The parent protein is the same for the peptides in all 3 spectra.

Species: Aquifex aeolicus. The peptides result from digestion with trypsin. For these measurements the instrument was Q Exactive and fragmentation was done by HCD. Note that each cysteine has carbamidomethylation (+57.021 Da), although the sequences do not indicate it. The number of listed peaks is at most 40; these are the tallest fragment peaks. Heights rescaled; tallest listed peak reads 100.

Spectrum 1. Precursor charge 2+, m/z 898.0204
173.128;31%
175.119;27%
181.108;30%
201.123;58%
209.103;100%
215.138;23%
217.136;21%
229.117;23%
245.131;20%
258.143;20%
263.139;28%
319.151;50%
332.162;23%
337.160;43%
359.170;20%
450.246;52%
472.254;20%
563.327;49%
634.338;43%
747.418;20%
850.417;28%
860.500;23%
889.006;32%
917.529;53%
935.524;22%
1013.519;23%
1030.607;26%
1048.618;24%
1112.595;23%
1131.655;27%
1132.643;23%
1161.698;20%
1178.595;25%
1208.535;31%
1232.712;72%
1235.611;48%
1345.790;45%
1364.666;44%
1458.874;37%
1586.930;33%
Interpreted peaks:
| m/z | ion |
|---|---|
| 209.103 | b2 |
| 1232.712 | b12 |
| 201.123 | int SL |
| 917.529 | y9 |
| 450.246 | b4 |
| 319.151 | b3-H2O |
| 563.327 | b5 |
| 1345.790 | y13 |
| 634.338 | y6 |
| 337.160 | b3 |
| 1458.874 | y14 |
| 1586.930 | y15 |
| 889.006 | precursor-H2O++ |
| 173.128 | int SL-CO |
| 181.108 | a2 |
| 1131.655 | y11 |
| 1030.607 | y10 |
| 1048.618 | b10 |
| 215.138 | int LT |
| 860.500 | y8 |
| 935.524 | b9 |
| 258.143 | y2-H2O |
| 747.418 | y7 |
| 1161.698 | b11 |
Assignment: HAQLLTTLGLIASSLEK
How sure: 0.99

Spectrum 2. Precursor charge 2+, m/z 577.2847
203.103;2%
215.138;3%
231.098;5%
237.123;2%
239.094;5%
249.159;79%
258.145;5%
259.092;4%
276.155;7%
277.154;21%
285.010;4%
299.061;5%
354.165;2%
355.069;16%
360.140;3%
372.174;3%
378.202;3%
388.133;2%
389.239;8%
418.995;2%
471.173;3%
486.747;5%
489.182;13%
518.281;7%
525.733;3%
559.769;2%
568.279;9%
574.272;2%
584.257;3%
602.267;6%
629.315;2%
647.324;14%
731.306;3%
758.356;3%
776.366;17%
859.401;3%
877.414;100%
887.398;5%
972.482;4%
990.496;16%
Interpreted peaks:
| m/z | ion |
|---|---|
| 877.414 | y7 |
| 249.159 | a2 |
| 277.154 | b2 |
| 776.366 | y6 |
| 990.496 | y8 |
| 647.324 | y5 |
| 489.182 | int TEEE |
| 568.279 | precursor-H2O++ |
| 389.239 | y3 |
| 276.155 | y2 |
| 518.281 | y4 |
| 258.145 | y2-H2O |
| 486.747 | y8-H2O++ |
| 231.098 | int TE |
| 972.482 | y8-H2O |
| 259.092 | int EE |
| 360.140 | int TEE |
| 859.401 | y7-H2O |
| 758.356 | y6-H2O |
| 215.138 | int LT |
| 378.202 | b3 |
| 372.174 | int EEI |
| 203.103 | int TE-CO |
| 629.315 | y5-H2O |
| 354.165 | int EEI-H2O |
| 388.133 | int EEE |
Assignment: YLTEEEIEK
How sure: 0.99

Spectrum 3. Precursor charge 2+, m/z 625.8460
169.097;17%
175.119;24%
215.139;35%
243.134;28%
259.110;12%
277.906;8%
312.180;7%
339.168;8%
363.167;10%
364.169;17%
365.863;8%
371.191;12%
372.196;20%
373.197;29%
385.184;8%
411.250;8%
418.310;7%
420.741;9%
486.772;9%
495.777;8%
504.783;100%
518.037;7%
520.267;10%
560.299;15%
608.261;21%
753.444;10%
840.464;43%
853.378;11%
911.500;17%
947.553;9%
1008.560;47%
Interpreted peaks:
| m/z | ion |
|---|---|
| 504.783 | y9++ |
| 1008.560 | y9 |
| 840.464 | y7 |
| 215.139 | a2 |
| 243.134 | b2 |
| 175.119 | y1 |
| 169.097 | int PA |
| 911.500 | y8 |
| 560.299 | y10-H2O++ |
| 753.444 | y6 |
| 420.741 | y7++ |
| 495.777 | y9-H2O++ |
| 411.250 | y3 |
| 312.180 | y2 |
Assignment: IEPASTQIVHR
How sure: 0.99

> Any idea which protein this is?
Adenylosuccinate lyase (purB, O66856).

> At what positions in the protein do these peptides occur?
IEPASTQIVHR (209-219), HAQLLTTLGLIASSLEK (222-238), YLTEEEIEK (405-413).

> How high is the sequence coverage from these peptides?
In residues: 37 of 437, or 8%.